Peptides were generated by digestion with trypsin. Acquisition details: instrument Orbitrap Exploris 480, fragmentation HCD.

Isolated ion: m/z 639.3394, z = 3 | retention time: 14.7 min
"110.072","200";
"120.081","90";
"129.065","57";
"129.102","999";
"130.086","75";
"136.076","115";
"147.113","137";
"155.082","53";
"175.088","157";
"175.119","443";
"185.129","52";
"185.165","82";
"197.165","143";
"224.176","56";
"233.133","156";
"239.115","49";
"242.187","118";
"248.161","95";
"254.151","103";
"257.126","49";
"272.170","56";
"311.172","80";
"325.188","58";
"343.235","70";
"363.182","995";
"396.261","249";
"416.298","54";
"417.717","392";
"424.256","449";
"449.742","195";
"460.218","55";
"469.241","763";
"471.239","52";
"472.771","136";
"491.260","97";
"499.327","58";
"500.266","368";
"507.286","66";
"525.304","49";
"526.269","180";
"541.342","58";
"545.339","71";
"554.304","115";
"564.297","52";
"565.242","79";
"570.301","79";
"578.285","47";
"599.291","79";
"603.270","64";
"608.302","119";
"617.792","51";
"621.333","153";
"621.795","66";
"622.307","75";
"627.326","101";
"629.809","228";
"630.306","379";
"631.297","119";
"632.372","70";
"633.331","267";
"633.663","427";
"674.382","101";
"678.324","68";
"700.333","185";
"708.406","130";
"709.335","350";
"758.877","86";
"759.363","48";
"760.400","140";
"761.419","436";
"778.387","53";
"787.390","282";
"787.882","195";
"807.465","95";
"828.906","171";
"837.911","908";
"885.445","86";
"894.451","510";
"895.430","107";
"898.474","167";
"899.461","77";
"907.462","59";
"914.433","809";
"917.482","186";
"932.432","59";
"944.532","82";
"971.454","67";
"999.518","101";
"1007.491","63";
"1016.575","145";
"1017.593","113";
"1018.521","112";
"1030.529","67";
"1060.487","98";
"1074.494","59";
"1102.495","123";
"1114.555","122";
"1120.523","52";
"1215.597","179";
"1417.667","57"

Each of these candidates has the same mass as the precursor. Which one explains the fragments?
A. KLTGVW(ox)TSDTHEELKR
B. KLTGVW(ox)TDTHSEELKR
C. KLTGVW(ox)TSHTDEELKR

B
Number of matched b and y ions: 16 for A, 24 for B and 17 for C.

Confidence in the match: 90%
Peak labels: y1+ 175.12, y3+ 416.30, y4+ 545.34, y5+ 674.38, y6+ 761.42, y7+ 898.47, y7++ 449.74, y8+ 999.52, y8++ 500.27, y9+ 1114.56, y10+ 1215.60, y10++ 608.30, y11+ 1417.67, y11++ 709.34, y12++ 758.88, y13++ 787.39, y14++ 837.91, y15++ 894.45, b2+ 242.19, b3+ 343.24, b5+ 499.33, b8+ 917.48, b9+ 1018.52, b10++ 578.29, y8-H2O++ 491.26, y10-H2O++ 599.29, y11-H2O++ 700.33, y13-H2O++ 778.39, y14-H2O++ 828.91, y15-H2O++ 885.45, b2-H2O+ 224.18, b8-H2O+ 899.46, precursor-H2O+++ 633.33, precursor-NH3+++ 633.66, int(TH) 239.12, int(TGVW(ox)) 460.22, imm(H) 110.07